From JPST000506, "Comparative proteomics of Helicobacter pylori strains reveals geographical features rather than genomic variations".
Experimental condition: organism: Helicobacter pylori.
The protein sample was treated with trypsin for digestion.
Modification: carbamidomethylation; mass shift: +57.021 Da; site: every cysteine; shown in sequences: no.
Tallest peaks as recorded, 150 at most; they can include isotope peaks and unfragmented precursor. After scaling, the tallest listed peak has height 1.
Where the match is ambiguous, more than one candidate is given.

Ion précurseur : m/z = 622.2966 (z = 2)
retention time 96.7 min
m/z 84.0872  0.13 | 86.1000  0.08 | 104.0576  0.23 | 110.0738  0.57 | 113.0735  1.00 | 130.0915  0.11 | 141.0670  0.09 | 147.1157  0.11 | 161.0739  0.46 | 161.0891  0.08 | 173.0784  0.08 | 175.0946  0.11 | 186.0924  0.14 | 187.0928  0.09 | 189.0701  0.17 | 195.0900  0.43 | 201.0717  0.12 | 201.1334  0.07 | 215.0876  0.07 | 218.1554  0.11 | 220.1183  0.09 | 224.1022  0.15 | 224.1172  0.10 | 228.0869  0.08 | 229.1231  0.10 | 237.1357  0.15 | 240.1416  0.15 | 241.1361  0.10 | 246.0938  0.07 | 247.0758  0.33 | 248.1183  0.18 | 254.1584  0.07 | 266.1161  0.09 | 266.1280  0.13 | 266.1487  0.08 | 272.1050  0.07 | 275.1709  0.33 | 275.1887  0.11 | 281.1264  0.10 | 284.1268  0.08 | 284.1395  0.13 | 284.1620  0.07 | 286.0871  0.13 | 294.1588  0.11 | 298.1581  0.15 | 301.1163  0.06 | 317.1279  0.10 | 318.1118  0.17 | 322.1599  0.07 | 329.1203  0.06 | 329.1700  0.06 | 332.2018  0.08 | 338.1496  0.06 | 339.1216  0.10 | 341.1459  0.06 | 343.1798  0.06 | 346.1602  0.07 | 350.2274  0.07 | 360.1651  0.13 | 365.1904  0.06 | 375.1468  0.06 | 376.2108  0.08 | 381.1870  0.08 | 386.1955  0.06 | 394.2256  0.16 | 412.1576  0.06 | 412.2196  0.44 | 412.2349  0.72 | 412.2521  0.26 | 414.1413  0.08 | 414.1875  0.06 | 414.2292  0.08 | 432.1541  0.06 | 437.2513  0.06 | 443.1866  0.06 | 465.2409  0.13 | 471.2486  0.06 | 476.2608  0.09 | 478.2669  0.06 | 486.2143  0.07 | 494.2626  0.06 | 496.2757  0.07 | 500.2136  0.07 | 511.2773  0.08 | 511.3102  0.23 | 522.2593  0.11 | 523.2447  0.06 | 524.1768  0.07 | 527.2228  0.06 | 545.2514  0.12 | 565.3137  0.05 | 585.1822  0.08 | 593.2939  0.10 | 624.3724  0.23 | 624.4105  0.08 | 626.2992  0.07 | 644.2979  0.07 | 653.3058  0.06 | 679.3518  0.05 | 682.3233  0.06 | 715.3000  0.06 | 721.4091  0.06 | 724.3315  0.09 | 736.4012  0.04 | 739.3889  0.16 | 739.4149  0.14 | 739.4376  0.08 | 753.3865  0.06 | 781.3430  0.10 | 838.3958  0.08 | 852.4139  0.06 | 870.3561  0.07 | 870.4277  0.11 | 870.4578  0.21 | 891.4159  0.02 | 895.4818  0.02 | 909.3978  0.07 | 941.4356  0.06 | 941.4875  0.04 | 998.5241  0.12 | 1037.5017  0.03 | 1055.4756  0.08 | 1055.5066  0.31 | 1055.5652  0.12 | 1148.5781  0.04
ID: GMGGAMDLVHGAK
Certainty: near certain
Calculated mass: 1242.5849 Da
From protein: Succinyl-CoA:3-ketoacid coenzyme A transferase subunit B (scoB, P56007)
Location: 121-133
Protein's organism: Helicobacter pylori
Order taken from the database: G1-M2
Marked peaks: 86.10 is Imm-L/I, 110.07 is Imm-H, 147.12 is y1, 161.07 is a2, 189.07 is b2, 218.16 is y2, 246.09 is b3, 266.13 is internal HGA, 275.17 is y3, 294.16 is internal VHG, 317.13 is internal MGGA, 318.11 is internal AMD, 394.23 is y4-H2O, 412.23 is y4, 471.25 is y9^2, 511.31 is y5, 624.37 is y6, 715.30 is b8-H2O, 721.41 is y7-H2O, 739.41 is y7, 870.46 is y8, 941.49 is y9, 998.52 is y10